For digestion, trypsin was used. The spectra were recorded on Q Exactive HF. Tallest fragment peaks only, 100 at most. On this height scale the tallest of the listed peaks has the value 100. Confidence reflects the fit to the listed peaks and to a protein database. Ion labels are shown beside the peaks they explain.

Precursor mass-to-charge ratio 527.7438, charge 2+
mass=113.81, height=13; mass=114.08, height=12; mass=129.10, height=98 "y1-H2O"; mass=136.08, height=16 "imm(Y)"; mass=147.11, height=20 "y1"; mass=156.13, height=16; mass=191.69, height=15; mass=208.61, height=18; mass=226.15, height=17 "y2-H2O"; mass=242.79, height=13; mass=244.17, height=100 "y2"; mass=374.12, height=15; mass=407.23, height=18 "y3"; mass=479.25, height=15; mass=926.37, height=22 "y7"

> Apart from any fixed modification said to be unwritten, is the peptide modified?
Yes, report carbamidomethylation on C2 and carbamidomethylation on C3.

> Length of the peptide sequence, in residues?
The peptide has 8 residues.

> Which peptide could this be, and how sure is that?
1. KC(cam)C(cam)AQYPK, confident